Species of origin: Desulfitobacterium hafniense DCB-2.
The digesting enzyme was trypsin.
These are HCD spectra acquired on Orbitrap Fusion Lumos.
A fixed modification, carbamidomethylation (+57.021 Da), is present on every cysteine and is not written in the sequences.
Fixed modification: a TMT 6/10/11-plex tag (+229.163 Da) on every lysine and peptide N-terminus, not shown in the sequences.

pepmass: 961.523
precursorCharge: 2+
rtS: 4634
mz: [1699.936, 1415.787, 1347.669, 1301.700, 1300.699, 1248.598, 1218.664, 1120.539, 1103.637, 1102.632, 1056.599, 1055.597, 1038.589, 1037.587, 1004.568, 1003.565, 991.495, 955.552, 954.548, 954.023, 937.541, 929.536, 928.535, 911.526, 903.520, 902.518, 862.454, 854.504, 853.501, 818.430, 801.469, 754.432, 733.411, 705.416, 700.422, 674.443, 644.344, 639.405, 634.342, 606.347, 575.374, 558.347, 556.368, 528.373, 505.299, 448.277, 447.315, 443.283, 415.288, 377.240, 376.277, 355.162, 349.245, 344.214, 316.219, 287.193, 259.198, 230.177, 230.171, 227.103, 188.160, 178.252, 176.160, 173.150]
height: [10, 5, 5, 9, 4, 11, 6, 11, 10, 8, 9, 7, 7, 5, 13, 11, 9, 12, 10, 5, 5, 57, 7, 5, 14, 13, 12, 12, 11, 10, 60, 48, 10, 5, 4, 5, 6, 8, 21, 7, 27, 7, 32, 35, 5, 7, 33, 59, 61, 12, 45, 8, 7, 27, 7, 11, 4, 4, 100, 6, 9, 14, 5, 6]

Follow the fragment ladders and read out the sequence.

A precursor at m/z 961.523 with charge 2+ means a neutral mass of 1921.031 Da.

Beginning at water plus a proton (19.018), read the y ions from the C-terminus:
y1 376.277: +357.259 = K(+229.16)
y2 447.315: +71.038 = A
y3 575.374: +128.059 = Q
y4 674.443: +99.069 = V
From the last y ion to the whole peptide (MH+): 1247.60 = an unresolved gap

b ions read from the N-terminal end; the starting point is a proton (1.007):
b1 377.240: +376.233 = F with the terminal +229.16
b2 448.277: +71.037 = A
b3 505.299: +57.022 = G
b4 634.342: +129.043 = E
b5 733.411: +99.069 = V
b6 862.454: +129.043 = E
b7 991.495: +129.041 = E
b8 1120.539: +129.044 = E
b9 1248.598: +128.059 = Q
b10 1347.669: +99.071 = V
Gap from the last b ion to MH+ - H2O: 556.36 = an unresolved gap

Sequence matched: FAGEVEEEQVQAK (theoretical mass 1921.020 Da).

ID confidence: almost certain, 99%
Ions assigned: [(376.28, "y1"), (447.32, "y2"), (575.37, "y3"), (674.44, "y4"), (377.24, "b1"), (448.28, "b2"), (505.30, "b3"), (634.34, "b4"), (733.41, "b5"), (862.45, "b6"), (991.50, "b7"), (1120.54, "b8"), (1248.60, "b9"), (1347.67, "b10"), (558.35, "y3-17"), (349.25, "a1"), (606.35, "a4"), (705.42, "a5"), (230.17, "intact tag")]
Probable second peptide in the scan: GGVIM(+15.99)DVTTPEQAK (2+), giving b2 344.21, b3 443.28, b4 556.37, y5 801.47, b6 818.43, y6 902.52, y7 1003.57, y8 1102.63